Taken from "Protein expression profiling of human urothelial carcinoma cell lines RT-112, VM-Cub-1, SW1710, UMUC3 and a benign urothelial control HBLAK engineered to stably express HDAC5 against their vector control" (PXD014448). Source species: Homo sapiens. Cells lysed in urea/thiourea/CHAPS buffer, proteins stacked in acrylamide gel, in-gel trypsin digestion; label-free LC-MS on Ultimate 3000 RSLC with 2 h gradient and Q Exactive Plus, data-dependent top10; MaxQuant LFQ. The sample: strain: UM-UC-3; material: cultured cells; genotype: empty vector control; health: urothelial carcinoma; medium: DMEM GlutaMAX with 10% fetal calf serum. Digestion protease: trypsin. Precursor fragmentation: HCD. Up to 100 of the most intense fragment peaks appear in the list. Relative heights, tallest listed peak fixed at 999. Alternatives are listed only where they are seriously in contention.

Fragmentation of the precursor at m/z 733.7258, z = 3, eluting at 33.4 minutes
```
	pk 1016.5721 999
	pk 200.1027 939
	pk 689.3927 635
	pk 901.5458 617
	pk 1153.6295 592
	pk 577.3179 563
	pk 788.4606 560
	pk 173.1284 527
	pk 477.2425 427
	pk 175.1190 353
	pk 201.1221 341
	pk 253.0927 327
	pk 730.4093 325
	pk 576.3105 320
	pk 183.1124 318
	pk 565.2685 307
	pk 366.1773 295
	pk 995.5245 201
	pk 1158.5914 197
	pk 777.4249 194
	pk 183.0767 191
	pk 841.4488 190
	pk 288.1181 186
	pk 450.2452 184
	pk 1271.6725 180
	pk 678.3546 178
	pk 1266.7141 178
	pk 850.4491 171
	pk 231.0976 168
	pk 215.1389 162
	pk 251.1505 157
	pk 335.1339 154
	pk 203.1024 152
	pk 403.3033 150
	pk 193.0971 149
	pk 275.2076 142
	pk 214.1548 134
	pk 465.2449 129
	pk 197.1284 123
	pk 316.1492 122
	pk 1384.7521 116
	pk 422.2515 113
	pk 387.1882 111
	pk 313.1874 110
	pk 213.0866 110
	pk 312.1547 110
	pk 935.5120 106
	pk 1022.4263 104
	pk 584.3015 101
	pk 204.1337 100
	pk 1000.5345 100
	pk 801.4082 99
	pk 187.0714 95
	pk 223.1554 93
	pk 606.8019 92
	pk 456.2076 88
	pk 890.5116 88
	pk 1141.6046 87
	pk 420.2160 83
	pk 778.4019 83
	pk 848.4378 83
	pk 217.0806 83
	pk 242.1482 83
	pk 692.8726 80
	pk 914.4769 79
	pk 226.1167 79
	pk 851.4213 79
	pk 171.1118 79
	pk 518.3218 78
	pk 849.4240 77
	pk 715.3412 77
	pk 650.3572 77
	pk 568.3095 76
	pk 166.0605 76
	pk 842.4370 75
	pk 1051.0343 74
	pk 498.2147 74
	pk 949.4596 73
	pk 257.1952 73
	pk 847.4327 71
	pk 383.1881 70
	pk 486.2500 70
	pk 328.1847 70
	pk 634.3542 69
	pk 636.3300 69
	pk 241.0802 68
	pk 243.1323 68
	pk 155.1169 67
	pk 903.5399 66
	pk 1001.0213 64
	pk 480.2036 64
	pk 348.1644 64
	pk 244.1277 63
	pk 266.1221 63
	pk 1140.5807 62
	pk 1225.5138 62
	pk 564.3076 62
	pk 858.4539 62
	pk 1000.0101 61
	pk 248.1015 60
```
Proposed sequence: VTEGLTDVILYHQPDDKKK, probability 99%
Modifications: none | Elemental formula: C98H159N25O32 | Theoretical neutral mass: 2198.1583 Da | Precursor mass error: -1.2 ppm | Intensity explained: 26% | Backbone bonds with an ion: 13 of 18 | Taxon: Homo sapiens | Neutral mass: 2198.156 Da | Residues the ladder does not order: V1-T2, T6-V8, P14-D15
What each peak is:
- 173.1284: a2
- 183.1124: b2-H2O
- 201.1221: b2
- 251.1505: y4-NH3(2+)
- 257.1952: y2-H2O
- 275.2076: y2
- 288.1181: internal TEG
- 312.1547: b3-H2O
- 316.1492: internal TDV
- 328.1847: internal DVI
- 387.1882: b4
- 403.3033: y3
- 456.2076: internal PDDK
- 518.3218: y4
- 584.3015: internal PDDKK
- 636.3300: y10(2+)
- 692.8726: y11(2+)
- 730.4093: y6
- 841.4488: y7-NH3
- 850.4491: y14(2+)
- 858.4539: y7
- 935.5120: y16(2+)
- 995.5245: y8
- 1000.0101: y17(2+)
- 1140.5807: y9-H2O
- 1158.5914: y9
- 1271.6725: y10
- 1384.7521: y11